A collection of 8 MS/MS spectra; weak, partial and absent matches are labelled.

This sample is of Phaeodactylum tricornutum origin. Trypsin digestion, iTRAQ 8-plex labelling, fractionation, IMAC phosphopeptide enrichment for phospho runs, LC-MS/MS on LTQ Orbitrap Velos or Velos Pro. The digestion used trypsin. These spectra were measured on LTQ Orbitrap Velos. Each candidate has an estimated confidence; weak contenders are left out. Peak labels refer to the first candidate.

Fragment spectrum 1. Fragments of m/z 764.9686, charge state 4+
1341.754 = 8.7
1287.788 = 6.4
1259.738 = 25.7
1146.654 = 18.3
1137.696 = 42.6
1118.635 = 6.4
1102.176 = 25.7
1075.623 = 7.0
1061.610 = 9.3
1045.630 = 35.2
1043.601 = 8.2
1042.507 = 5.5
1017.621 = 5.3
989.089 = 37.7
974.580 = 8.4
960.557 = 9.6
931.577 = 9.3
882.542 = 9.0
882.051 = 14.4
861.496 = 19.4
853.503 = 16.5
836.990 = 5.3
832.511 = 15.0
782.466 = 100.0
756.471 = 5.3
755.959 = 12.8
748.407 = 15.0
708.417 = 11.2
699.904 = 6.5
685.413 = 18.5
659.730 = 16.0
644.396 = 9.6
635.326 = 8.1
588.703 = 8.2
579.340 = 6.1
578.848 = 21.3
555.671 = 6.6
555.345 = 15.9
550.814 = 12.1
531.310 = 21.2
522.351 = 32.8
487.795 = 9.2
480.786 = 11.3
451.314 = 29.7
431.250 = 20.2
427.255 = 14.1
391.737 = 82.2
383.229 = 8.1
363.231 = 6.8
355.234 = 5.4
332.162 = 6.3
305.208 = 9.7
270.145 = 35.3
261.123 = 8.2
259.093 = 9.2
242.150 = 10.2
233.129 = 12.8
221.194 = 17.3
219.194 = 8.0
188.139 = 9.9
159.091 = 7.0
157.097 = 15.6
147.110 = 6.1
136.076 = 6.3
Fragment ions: imm(Y) 136.076; internal PY-CO 233.129; internal PY 261.123; cleaved tag 305.208; y(4)-NH3++ 383.229; y(4)++ 391.737; y(5)++ 427.255; y(1) 451.314; y(2) 522.351; b(3) 635.326; y(3) 685.413; b(4) 748.407; y(4) 782.466; b(10)++ 832.511; y(5) 853.503; b(5) 861.496; b(11)++ 882.051; b(12)++ 931.577; b(6) 960.557; b(13)++ 989.089; b(7)-H2O 1043.601; b(14)++ 1045.630; b(7) 1061.610; b(15)++ 1102.176; b(8) 1118.635; b(16)++ 1137.696
Peptide matches: {"(itraq8)-SQDILVTGIK(itraq8)VVDLLAPYAK(itraq8) isolated at M+1": "99%"}

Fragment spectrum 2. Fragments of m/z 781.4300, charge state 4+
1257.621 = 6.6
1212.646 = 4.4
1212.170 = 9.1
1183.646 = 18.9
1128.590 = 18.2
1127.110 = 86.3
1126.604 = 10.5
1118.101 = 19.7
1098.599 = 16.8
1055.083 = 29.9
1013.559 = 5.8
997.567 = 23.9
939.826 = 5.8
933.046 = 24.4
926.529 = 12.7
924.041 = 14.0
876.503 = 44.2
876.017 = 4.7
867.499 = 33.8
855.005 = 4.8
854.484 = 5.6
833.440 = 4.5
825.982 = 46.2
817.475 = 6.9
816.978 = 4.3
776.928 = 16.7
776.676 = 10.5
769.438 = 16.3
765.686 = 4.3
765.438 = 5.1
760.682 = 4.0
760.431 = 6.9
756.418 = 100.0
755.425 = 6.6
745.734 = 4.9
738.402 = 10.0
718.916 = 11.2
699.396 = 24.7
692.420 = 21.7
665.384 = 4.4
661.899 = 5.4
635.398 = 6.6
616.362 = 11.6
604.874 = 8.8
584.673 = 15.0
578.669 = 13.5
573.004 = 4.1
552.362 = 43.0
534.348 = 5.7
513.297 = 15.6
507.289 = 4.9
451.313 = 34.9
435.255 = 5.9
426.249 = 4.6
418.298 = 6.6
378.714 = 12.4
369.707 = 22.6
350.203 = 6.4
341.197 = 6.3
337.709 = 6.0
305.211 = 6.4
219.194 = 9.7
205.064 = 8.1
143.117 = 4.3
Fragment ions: internal GM(ox) 205.064; cleaved tag 305.211; y(3)-H2O++ 341.197; y(3)++ 350.203; y(4)-H2O++ 369.707; y(4)++ 378.714; b(1) 418.298; y(5)-H2O++ 426.249; y(5)++ 435.255; y(1) 451.313; y(7)++ 507.289; y(2)-H2O 534.348; y(2) 552.362; b(6)++ 604.874; y(3)-CH4SO 635.398; b(7)++ 661.899; y(4)-CH4SO 692.420; y(3) 699.396; b(8)++ 718.916; y(4)-H2O 738.402; y(4) 756.418; b(9)-H2O++ 760.431; b(9)++ 769.438; parent-H2O++++ 776.676; parent-NH3++++ 776.928; b(10)-H2O++ 816.978; b(10)-NH3++ 817.475; b(10)++ 825.982; b(11)-H2O++ 867.499; b(11)++ 876.503; b(12)-H2O++ 924.041; y(6) 926.529; b(12)++ 933.046; b(13)++ 997.567; y(7) 1013.559; b(14)++ 1055.083; b(15)++ 1098.599; b(16)-H2O++ 1118.101; b(16)++ 1127.110; y(8) 1128.590; b(17)++ 1183.646; b(18)++ 1212.170; y(9) 1257.621
Peptide matches: {"(itraq8)-LTADK(itraq8)ANNTLTIEDSGIGM(ox)TK(itraq8) isolated at M+1": "99%"}

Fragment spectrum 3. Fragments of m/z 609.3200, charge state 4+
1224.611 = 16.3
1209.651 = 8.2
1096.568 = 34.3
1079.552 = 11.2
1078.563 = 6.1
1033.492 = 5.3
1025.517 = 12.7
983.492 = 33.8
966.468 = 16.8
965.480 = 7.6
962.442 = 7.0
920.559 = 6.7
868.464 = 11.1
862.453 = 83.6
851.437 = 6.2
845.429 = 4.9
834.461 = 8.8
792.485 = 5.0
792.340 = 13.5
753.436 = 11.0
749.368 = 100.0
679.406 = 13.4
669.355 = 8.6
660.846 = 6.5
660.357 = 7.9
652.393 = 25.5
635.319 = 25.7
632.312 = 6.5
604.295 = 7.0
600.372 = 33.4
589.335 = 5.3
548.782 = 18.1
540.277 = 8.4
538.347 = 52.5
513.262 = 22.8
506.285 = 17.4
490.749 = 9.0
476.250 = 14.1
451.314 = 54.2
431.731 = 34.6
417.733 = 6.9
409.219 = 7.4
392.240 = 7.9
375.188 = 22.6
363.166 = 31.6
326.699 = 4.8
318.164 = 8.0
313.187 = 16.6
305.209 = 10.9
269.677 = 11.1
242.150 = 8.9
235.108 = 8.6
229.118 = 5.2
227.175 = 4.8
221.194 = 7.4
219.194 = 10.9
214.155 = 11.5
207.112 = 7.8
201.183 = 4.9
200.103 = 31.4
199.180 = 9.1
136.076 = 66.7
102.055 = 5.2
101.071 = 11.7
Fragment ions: imm(Q) 101.071; imm(E) 102.055; imm(Y) 136.076; internal II-CO 199.180; internal AQ 200.103; internal YA-CO 207.112; internal QI-CO 214.155; internal II 227.175; internal ID 229.118; internal YA 235.108; internal QI 242.150; y(2)++ 269.677; cleaved tag 305.209; internal AQI 313.187; y(3)++ 326.699; internal YAQ 363.166; b(1) 392.240; y(1) 451.314; internal IYAQ 476.250; b(2) 506.285; y(2) 538.347; y(7)-NH3++ 540.277; y(7)++ 548.782; b(3) 635.319; y(3) 652.393; y(9)-H2O++ 660.357; y(9)-NH3++ 660.846; y(9)++ 669.355; b(4) 749.368; y(4) 753.436; a(5) 834.461; b(5)-NH3 845.429; y(5)-NH3 851.437; b(5) 862.453; y(5) 868.464; y(6)-H2O 965.480; y(6)-NH3 966.468; y(6) 983.492; b(6) 1025.517; y(7)-H2O 1078.563; y(7)-NH3 1079.552; y(8) 1209.651; b(8) 1224.611
Peptide matches: {"(itraq8)-SNENIYAQIIDDTNSK(itraq8) isolated at M+1": "98%"}

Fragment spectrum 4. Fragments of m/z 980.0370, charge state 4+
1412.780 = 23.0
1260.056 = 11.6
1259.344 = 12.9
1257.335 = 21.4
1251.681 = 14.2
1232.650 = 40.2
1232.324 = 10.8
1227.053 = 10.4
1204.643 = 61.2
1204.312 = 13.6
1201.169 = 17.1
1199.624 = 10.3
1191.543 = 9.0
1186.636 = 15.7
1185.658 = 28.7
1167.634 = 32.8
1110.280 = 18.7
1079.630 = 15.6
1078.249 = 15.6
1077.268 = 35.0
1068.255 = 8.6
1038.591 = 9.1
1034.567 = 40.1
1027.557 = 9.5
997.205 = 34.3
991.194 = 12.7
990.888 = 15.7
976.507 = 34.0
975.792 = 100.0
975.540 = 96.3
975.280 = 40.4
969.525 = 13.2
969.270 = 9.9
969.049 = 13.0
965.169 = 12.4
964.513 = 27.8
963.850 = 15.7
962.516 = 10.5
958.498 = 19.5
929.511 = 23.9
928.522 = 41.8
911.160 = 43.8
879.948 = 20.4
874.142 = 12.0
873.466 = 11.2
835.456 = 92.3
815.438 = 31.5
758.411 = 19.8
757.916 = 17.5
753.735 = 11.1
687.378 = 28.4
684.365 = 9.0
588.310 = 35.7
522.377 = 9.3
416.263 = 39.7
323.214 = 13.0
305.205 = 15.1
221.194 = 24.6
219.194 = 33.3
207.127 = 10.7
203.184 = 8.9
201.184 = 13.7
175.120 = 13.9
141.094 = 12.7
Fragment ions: y(1) 175.120; y(4) 416.263; y(6) 588.310; y(7) 687.378; b(7)++ 758.411; y(8) 815.438; b(13)+++ 835.456; b(14)+++ 873.466; b(9)++ 879.948; b(15)+++ 911.160; y(9) 928.522; b(17)+++ 963.850; parent-H2O++++ 975.280; parent-NH3++++ 975.540; parent-NH3++++ isotope 975.792; b(19)+++ 1034.567; b(20)+++ 1077.268; y(18)++ 1079.630; b(21)+++ 1110.280; b(23)+++ 1167.634; y(12) 1185.658; b(24)+++ 1186.636; y(20)++ 1201.169; y(14) 1412.780
Peptide matches: {"(itraq8)-EQ(deam)IEK(itraq8)YDQDVK(itraq8)VDNIGTVLQVGDGIAR isolated at M+1": "60%", "(itraq8)-EQIEK(itraq8)YDQDVK(itraq8)VDNIGTVLQVGDGIAR isolated at M+2": "20%", "(itraq8)-EQIEK(itraq8)YDQ(deam)DVK(itraq8)VDNIGTVLQVGDGIAR isolated at M+1": "10%"}

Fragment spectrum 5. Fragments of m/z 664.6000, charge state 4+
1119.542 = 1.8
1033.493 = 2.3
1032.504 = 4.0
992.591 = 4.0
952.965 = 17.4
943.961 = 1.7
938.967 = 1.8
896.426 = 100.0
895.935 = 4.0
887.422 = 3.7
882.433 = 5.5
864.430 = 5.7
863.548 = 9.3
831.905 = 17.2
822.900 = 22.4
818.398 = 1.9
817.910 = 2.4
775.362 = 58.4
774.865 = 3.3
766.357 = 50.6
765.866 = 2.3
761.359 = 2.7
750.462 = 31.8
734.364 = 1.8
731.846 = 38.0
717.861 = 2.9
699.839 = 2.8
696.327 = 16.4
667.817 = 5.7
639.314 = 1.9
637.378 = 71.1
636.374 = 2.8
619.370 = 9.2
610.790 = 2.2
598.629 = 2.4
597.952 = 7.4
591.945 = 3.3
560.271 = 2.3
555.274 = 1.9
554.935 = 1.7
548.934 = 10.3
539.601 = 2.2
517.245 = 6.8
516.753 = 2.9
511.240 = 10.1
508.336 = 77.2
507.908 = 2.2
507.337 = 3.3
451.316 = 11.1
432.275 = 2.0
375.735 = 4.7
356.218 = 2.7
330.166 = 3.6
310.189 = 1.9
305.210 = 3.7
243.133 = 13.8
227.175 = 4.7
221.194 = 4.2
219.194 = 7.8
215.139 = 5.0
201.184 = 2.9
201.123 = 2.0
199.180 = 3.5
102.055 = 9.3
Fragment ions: imm(E) 102.055; internal LL-CO 199.180; internal IS 201.123; internal LE-CO 215.139; internal LL 227.175; internal LE 243.133; cleaved tag 305.210; y(3)-H2O++ 310.189; internal SLE 330.166; internal LEL 356.218; y(4)++ 375.735; y(5)++ 432.275; y(1) 451.316; y(2) 508.336; b(7)++ 516.753; b(8)++ 560.271; b(9)++ 610.790; y(3)-H2O 619.370; y(3) 637.378; b(11)++ 667.817; b(12)++ 696.327; b(13)++ 731.846; y(4) 750.462; b(14)-H2O++ 766.357; b(14)++ 775.362; b(15)-H2O++ 822.900; b(15)++ 831.905; y(5) 863.548; b(16)-H2O++ 887.422; b(16)++ 896.426; b(17)-H2O++ 943.961; b(17)++ 952.965; y(6) 992.591; b(7) 1032.504; b(8) 1119.542
Peptide matches: {"(itraq8)-AGDM(ox)SHISTGGGASLELLEGK(itraq8) isolated at M+1": "75%", "(itraq8)-AGDMSH(ox)ISTGGGASLELLEGK(itraq8) isolated at M+1": "25%"}

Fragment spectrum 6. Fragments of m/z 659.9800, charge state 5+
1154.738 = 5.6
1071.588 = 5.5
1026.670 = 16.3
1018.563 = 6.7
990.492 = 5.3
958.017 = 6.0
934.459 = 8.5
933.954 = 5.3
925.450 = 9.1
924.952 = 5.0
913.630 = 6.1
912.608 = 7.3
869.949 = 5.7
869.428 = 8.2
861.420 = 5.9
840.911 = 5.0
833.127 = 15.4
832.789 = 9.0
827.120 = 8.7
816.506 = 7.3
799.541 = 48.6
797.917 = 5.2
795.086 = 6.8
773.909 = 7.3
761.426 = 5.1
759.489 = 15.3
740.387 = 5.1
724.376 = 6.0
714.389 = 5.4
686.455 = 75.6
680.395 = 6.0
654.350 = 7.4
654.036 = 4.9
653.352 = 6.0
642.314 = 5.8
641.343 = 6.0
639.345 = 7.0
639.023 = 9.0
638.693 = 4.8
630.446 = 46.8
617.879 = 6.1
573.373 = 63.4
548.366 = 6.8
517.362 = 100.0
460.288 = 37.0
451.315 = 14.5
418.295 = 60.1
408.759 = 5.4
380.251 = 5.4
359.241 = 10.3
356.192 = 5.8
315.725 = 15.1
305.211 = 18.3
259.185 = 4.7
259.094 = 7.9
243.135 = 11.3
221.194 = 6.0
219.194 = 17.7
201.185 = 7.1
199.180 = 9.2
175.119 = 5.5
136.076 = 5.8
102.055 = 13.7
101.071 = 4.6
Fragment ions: imm(Q) 101.071; y(1) 175.119; internal LQ(deam) 243.135; cleaved tag 305.211; internal NLQ 356.192; y(3) 359.241; b(1) 418.295; y(4) 460.288; b(2) 517.362; y(5) 573.373; b(3) 630.446; y(6) 686.455; b(4) 759.489; y(7) 799.541; b(5) 816.506; y(19)+++ 827.120; y(8) 912.608; b(7) 1018.563; y(9) 1026.670; y(10) 1154.738
Peptide matches: {"(itraq8)-IVLQ(deam)GSDFSDNK(itraq8)NLQNLLILTAIR isolated at M+1": "90%"}

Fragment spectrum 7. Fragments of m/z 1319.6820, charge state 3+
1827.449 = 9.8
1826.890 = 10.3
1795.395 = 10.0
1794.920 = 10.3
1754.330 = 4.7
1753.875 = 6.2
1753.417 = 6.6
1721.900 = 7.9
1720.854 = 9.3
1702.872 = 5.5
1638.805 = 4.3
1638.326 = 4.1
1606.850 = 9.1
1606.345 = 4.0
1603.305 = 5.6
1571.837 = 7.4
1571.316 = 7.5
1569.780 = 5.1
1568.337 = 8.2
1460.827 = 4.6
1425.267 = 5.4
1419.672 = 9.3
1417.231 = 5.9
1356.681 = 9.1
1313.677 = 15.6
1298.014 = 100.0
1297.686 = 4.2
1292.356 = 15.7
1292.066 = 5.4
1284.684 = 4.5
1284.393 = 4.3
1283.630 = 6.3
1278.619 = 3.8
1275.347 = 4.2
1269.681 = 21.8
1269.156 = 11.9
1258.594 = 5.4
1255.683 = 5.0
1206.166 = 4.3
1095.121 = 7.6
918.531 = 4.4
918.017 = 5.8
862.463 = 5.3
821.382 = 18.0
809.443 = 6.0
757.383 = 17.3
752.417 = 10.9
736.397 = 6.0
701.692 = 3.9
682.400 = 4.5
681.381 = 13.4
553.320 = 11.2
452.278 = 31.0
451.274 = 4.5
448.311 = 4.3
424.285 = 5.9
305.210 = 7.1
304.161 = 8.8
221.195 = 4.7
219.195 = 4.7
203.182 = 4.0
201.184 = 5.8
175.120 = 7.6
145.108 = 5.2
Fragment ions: y(1) 175.120; y(2) 304.161; cleaved tag 305.210; a(1) 424.285; b(1) 452.278; b(2) 553.320; b(3) 681.381; b(4) 752.417; y(7)-CH4SO 757.383; b(5) 809.443; y(7) 821.382; b(15)++ 918.017; b(19)++ 1095.121; parent-CH4SO+++ 1298.014; parent-NH3+++ 1313.677; y(13) 1419.672; b(28)++ 1568.337; y(32)++ 1638.326; b(32)-H2O++ 1753.417
Peptide matches: {"(itraq8)-FTQAGSEVSALLGRIPSAVGYQPTLATDM(ox)GALQ(deam)ER isolated at M+1": "90%"}

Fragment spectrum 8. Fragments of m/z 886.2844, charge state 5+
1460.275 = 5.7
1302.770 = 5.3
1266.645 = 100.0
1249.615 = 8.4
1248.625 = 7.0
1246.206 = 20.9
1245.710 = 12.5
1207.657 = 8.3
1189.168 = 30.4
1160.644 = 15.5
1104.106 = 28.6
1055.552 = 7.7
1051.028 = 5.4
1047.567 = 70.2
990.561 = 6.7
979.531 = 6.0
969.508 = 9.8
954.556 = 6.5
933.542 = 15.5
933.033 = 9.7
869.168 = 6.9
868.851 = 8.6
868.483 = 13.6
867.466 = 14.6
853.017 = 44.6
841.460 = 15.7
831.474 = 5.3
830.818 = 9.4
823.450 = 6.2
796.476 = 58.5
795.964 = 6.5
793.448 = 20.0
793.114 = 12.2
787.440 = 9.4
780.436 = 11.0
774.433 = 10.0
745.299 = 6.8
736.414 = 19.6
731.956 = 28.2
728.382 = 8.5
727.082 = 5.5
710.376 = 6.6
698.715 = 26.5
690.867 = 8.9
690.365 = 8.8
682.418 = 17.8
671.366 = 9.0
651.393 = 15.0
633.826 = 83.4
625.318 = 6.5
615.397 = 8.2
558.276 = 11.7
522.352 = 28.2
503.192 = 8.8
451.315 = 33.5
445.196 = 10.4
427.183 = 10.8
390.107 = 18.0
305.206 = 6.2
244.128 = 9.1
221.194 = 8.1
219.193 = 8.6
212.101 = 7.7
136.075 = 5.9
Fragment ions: internal PN 212.101; internal C(cam)ND 390.107; y(1) 451.315; internal IC(cam)ND 503.192; y(2) 522.352; y(9)-NH3++ 625.318; y(9)++ 633.826; y(3) 651.393; b(7)++ 682.418; y(10)++ 690.365; y(10)++ isotope 690.867; b(8)++ 731.956; y(4) 780.436; b(9)++ 796.476; b(10)++ 853.017; y(5) 867.466; b(11)++ 933.033; b(11)++ isotope 933.542; b(13)++ 1047.567; y(7) 1055.552; b(14)++ 1104.106; b(15)++ 1160.644; b(16)++ 1189.168; b(17)++ 1245.710; b(17)++ isotope 1246.206; y(9)-H2O 1248.625; y(9)-NH3 1249.615; y(9) 1266.645
Peptide matches: {"(itraq8)-AK(itraq8)IEAELVEIC(cam)NDILGIIEDSLIPNSTSEEAK(itraq8) isolated at M+1": "99%"}